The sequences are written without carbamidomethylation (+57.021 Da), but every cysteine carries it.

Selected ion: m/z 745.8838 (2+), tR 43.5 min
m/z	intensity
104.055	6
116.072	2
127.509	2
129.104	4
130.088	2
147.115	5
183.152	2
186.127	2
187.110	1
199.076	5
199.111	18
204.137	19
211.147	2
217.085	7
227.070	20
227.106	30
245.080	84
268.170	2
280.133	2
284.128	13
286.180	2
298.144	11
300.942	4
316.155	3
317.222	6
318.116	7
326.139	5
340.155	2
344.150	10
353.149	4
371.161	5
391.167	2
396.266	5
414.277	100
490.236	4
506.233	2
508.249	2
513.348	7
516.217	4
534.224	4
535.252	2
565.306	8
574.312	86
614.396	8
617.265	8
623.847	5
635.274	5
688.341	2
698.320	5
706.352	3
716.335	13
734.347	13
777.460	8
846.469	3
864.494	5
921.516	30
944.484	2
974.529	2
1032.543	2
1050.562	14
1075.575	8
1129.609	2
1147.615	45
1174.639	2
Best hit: EDVPEGSYTVPLGK, probability 0.99
Formula: C66H103N15O24 | Monoisotopic mass: 1489.7300 Da | Protein match: Alpha-ketoacid dehydrogenase subunit beta (pdhB, A0A1D2LSI4) | Position in protein: 182-195 | Protein's organism: Brochothrix thermosphacta | Order taken from the database: E1-D2
Ions assigned: y1-H2O = 129.10 | y1-NH3 = 130.09 | y1 = 147.12 | int. PL-CO = 183.15 | y2-H2O = 186.13 | y2-NH3 = 187.11 | int. PE-CO = 199.11 | y2 = 204.14 | int. PL = 211.15 | a2 = 217.09 | b2-H2O = 227.07 | int. PE = 227.11 | b2 = 245.08 | int. PLG = 268.17 | int. PEG = 284.13 | a3 = 316.16 | y3 = 317.22 | b3-H2O = 326.14 | b3 = 344.15 | int. PEGS = 371.16 | y4-H2O = 396.27 | y4 = 414.28 | y5 = 513.35 | int. PEGSY = 534.22 | y11-H2O²⁺ = 565.31 | y11²⁺ = 574.31 | y6 = 614.40 | y12²⁺ = 623.85 | int. PEGSYT = 635.27 | y7 = 777.46 | y8 = 864.49 | y9 = 921.52 | y10-H2O = 1032.54 | y10 = 1050.56 | y11-H2O = 1129.61 | y11 = 1147.62

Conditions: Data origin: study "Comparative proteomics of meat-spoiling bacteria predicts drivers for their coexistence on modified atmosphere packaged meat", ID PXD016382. Sample conditions: material: bacterial cells; medium: meat simulation medium; time: exponential growth phase. Digested with trypsin. Data were collected with HCD fragmentation on Q Exactive HF-X.